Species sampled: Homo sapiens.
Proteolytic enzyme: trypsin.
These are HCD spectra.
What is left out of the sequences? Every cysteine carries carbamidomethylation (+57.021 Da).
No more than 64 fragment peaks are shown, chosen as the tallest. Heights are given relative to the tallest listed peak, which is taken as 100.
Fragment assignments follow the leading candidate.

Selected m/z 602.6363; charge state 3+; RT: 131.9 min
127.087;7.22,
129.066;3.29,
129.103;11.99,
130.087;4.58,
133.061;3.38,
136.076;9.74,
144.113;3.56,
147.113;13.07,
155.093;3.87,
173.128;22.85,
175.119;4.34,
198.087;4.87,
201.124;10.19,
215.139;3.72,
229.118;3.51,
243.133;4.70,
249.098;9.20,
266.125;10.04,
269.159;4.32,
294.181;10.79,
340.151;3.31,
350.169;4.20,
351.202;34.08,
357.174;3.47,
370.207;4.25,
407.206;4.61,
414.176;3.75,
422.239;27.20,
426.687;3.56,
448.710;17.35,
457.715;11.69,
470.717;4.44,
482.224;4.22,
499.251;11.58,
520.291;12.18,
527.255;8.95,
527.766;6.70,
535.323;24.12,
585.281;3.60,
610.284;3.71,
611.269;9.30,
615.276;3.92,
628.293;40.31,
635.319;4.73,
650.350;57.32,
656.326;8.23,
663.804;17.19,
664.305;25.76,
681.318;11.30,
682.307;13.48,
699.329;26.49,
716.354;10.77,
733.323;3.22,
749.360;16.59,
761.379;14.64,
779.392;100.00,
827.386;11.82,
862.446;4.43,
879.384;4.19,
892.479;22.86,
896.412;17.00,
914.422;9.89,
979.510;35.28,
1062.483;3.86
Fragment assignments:
ion	m/z
y(1)+ +K	147.113
y(2)+ +F	294.181
y(3)+ +G	351.202
y(4)+ +A	422.239
y(5)+ +L	535.323
y(6)+ +D	650.350
y(7)+ +E	779.392
y(8)+ +L	892.479
y(9)+ +S	979.510
b(3)+ +(carb)-TPK	370.207
b(4)+ +E	499.251
b(5)+ +E	628.293
b(6)+ +A	699.329
b(6)++	350.169
b(7)+ +Q	827.386
b(8)+ +S	914.422
b(8)++	457.715
y(1)-H2O+	129.103
y(1)-NH3+	130.087
y(7)-H2O+	761.379
b(4)-NH3+	482.224
b(5)-H2O+	610.284
b(5)-NH3+	611.269
b(6)-H2O+	681.318
b(6)-NH3+	682.307
b(8)-H2O+	896.412
b(8)-H2O++	448.710
internal AG	129.066
internal SL-CO	173.128
internal SL	201.124
internal LE-CO	215.139
internal DL	229.118
internal LE	243.133
internal DLAG	357.174
Peptide call: (carb)-TPKEEAQSLEDLAGFK
Probability correct: 99%
Close rivals: n/a
PTMs: carbamylation on the N-terminus
Molecular formula: C78H124N20O29
Monoisotopic mass: 1804.8843 Da
Precursor error: +1.5 ppm
Share of listed intensity explained: 74%
Backbone bonds with an ion: 13 of 15
Protein's organism: Homo sapiens
Measured neutral mass: 1804.887 Da